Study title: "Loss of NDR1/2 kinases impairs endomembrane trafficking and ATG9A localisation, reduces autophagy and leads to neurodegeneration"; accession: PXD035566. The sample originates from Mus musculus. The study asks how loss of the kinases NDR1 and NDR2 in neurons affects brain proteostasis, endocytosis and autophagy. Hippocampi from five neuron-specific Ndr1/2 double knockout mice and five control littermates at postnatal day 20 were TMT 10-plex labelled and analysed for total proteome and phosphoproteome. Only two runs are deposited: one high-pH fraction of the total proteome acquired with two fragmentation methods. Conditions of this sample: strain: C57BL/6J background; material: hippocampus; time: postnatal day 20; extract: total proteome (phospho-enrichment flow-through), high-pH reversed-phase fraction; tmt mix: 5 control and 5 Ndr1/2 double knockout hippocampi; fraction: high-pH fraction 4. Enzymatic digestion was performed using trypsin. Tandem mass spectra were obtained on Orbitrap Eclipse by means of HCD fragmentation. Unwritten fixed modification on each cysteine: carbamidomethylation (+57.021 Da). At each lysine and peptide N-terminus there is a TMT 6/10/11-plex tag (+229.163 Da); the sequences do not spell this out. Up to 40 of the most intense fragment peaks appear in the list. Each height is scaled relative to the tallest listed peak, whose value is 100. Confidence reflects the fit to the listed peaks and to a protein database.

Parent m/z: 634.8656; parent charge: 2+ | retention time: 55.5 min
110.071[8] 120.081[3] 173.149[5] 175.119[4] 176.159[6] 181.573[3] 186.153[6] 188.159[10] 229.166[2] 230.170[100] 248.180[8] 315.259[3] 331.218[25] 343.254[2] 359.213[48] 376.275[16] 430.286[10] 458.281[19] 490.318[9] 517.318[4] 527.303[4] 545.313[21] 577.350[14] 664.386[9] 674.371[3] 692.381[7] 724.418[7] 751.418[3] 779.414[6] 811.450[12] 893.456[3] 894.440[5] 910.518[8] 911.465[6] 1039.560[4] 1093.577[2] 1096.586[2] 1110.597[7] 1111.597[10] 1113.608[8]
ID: EVSFSNK
Certainty: 99%
Alternative assignments: none
Modified residues: only the fixed ones | Formula: C51[13C]8H95N11[15N]2O17 | Monoisotopic mass: 1267.7178 Da | Error: -0.9 ppm | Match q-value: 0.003 | Source protein: Vacuolar protein sorting-associated protein 51 homolog (Vps51, Q3UVL4) | Organism: Mus musculus | Residues whose order the peaks leave open: none
Ion assignments:
110.071[8] [none] 120.081[3] [Imm-F] 173.149[5] [none] 175.119[4] [none] 176.159[6] [none] 181.573[3] [none] 186.153[6] [none] 188.159[10] [none] 229.166[2] [none] 230.170[100] [whole tag] 248.180[8] [none] 315.259[3] [none] 331.218[25] [a1] 343.254[2] [none] 359.213[48] [b1] 376.275[16] [y1] 430.286[10] [a2] 458.281[19] [b2] 490.318[9] [y2] 517.318[4] [a3] 527.303[4] [b3-18] 545.313[21] [b3] 577.350[14] [y3] 664.386[9] [a4] 674.371[3] [b4-18] 692.381[7] [b4] 724.418[7] [y4] 751.418[3] [a5] 779.414[6] [b5] 811.450[12] [y5] 893.456[3] [b6] 894.440[5] [none] 910.518[8] [y6] 911.465[6] [none] 1039.560[4] [none] 1093.577[2] [none] 1096.586[2] [none] 1110.597[7] [none] 1111.597[10] [none] 1113.608[8] [none]